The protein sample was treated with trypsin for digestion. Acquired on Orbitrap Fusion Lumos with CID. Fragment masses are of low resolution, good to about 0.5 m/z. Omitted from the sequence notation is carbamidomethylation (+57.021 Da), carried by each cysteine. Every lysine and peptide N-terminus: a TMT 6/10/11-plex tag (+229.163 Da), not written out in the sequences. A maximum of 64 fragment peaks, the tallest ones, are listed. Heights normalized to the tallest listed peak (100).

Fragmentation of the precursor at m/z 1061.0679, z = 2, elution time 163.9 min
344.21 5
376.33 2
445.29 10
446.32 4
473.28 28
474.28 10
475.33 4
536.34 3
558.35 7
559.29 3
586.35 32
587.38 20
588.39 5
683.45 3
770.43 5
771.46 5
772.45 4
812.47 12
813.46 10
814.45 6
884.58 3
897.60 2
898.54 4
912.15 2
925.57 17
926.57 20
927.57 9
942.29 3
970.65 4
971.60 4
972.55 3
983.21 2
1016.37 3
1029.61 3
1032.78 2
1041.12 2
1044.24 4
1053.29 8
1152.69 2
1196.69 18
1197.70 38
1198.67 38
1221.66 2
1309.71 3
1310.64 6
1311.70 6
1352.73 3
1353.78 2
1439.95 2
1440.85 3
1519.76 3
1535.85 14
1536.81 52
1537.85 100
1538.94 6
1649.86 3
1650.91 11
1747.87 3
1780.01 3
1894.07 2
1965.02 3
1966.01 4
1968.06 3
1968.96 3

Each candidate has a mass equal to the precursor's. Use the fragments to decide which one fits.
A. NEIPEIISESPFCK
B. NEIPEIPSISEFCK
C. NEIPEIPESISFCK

Answer: C (NEIPEIPESISFCK).

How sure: 99%
Fragment matches: {"b3": 586.35, "b2": 473.28, "y8": 1196.69, "b6": 925.57, "y11": 1535.85, "b5": 812.47, "b2 isotope": 474.28, "a2": 445.29, "a3": 558.35, "b1": 344.21, "y4": 770.43, "y6": 970.65, "y9": 1309.71, "y2": 536.34, "a6": 897.60, "y1": 376.33, "b9-NH3": 1221.66}